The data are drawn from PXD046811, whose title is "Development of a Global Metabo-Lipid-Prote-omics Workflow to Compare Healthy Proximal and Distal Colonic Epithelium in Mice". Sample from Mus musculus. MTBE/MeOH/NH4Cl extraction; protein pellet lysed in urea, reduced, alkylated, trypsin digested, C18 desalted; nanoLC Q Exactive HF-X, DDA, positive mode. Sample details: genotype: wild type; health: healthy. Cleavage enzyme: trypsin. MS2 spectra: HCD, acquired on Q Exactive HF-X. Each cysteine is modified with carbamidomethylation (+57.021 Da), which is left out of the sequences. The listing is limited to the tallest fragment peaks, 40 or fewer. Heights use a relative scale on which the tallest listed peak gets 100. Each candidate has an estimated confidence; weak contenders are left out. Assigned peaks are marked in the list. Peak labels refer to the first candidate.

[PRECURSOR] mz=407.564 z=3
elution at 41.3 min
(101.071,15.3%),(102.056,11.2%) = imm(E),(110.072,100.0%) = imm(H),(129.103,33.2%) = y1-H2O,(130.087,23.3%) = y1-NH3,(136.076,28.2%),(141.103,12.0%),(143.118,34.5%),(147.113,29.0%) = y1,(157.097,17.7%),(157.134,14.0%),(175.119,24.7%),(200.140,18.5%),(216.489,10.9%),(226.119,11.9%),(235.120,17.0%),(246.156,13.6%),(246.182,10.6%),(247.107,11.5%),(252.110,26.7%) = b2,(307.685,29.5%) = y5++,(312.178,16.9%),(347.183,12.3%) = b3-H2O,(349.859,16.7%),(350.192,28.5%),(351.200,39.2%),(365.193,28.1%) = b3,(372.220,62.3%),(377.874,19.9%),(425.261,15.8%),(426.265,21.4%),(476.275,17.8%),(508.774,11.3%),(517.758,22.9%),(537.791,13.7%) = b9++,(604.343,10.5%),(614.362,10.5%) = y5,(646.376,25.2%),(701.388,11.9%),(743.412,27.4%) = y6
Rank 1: HNLIEVRPDK (confidence 0.99)
PTMs: none; Calculated monoisotopic mass: 1219.6673 Da; Share of listed intensity explained: 38%; Bonds covered: 5 of 9; Organism: Mus musculus; Residues whose order the peaks leave open: H1-N2, V6-D9